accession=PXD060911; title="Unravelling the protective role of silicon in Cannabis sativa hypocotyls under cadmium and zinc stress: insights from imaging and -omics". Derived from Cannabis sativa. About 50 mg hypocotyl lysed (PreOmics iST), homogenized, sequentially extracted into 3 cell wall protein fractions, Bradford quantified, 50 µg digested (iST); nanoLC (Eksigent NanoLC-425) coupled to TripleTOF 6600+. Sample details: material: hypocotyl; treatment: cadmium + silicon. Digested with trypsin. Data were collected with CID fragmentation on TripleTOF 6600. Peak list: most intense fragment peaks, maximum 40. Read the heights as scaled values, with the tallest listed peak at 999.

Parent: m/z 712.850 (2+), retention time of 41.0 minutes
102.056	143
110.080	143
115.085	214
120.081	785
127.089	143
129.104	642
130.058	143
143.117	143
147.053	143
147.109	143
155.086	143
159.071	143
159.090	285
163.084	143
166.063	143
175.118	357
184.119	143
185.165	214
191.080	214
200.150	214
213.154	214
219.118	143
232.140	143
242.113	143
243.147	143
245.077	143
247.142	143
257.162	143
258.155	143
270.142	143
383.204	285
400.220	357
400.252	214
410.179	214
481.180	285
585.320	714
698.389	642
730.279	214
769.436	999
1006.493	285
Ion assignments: 175.12 = y1, 232.14 = y2, 585.32 = y7, 698.39 = y8, 769.44 = y9, 247.14 = b2, 383.20 = y4-NH3, 120.08 = imm F
Plausible peptides:
1. VFFDM(ox)AIGGAPAGR (90%)
Chemical formula: C64H97N17O18S | Calculated monoisotopic mass: 1423.6918 Da | Cleavages seen: 6 of 13 | Organism: Cannabis sativa | Neutral mass: 1423.685 Da | Stretches of unproven order: V1-F2, F3-M5, G8-A12